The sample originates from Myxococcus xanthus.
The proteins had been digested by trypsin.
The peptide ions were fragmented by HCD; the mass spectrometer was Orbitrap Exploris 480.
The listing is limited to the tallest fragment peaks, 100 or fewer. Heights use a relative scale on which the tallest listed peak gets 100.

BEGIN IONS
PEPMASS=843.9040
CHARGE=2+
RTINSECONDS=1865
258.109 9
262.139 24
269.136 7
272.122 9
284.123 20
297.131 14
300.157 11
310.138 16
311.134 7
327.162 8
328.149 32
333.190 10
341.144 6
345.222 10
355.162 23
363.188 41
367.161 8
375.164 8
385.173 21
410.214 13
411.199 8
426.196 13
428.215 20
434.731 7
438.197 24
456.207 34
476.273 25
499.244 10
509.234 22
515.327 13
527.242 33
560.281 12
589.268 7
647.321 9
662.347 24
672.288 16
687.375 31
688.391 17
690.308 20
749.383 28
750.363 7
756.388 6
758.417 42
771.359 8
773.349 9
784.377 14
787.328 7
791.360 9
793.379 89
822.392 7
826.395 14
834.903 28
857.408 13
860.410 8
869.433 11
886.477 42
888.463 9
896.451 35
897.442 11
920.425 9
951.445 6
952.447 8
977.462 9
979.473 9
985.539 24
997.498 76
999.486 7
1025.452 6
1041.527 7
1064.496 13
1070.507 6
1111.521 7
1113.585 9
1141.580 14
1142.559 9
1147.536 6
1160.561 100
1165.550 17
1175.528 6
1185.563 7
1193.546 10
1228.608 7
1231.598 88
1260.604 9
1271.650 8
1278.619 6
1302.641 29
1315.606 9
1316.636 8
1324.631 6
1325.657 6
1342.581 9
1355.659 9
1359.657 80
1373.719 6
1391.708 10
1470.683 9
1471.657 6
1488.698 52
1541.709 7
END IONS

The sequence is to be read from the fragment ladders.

With a charge of 2+, the precursor at m/z 843.9040 amounts to 1685.793 Da as a neutral molecule.

With water plus a proton (19.018) as the starting point, the y ladder from the C-terminus reads:
y2 262.139: +243.121 = a mass that would fit D + K, or R + S
y3 363.188: +101.049 = T
y4 476.273: +113.085 = L/I
y5 662.347: +186.074 = W
y6 749.383: +87.036 = S
y7 896.451: +147.068 = F
y8 997.498: +101.047 = T
y9 1160.561: +163.063 = Y
y10 1231.598: +71.037 = A
y11 1302.641: +71.043 = A
y12 1359.657: +57.016 = G
y13 1488.698: +129.041 = E
Mass difference, last y ion to MH+: 198.10 = a mass that would fit P + T

With a proton (1.007) as the starting point, the b ladder from the N-terminus reads:
b 328.149: +327.142 = residues left unassigned
b 385.173: +57.024 = G
b 456.207: +71.034 = A
b 527.242: +71.035 = A
b 690.308: +163.066 = Y
b 791.360: +101.052 = T
b 1025.452: +234.092 = a mass that would fit A + Y, or F + S, or H + P
b 1324.631: +299.179 = a mass that would fit L/I + W
The gap from the last b ion to the whole peptide (MH+, less water) is 344.16, which corresponds to residues left unassigned

Together the steps give <198.10>EGAAYTFSWLT<243.121>, with each open stretch written as its mass. L is written for L/I.

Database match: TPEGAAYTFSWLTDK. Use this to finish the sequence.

The gap of 198.10 is TP, calculated 198.100.
The gap of 243.121 is DK, calculated 243.122.
Whole peptide: calculated 1685.794 Da, measured 1685.793.

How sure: 99%
Fragment assignments: 262.139 = y_2, 363.188 = y_3, 476.273 = y_4, 662.347 = y_5, 749.383 = y_6, 896.451 = y_7, 997.498 = y_8, 499.244 = y_8²⁺, 1160.561 = y_9, 1231.598 = y_10, 1302.641 = y_11, 1359.657 = y_12, 1488.698 = y_13, 793.379 = y_14²⁺, 328.149 = b_3, 385.173 = b_4, 456.207 = b_5, 527.242 = b_6, 690.308 = b_7, 791.360 = b_8, 1025.452 = b_10, 1324.631 = b_12, 979.473 = y_8-H2O, 1142.559 = y_9-H2O, 1470.683 = y_13-H2O, 1471.657 = y_13-NH3, 784.377 = y_14-H2O²⁺, 310.138 = b_3-H2O, 367.161 = b_4-H2O, 438.197 = b_5-H2O, 509.234 = b_6-H2O, 672.288 = b_7-H2O, 773.349 = b_8-H2O, 920.425 = b_9-H2O, 300.157 = a_3, 428.215 = a_5, 834.903 = precursor-H2O²⁺, 258.109 = internal-EGA, 284.123 = internal-PEG, 355.162 = internal-PEGA, 426.196 = internal-PEGAA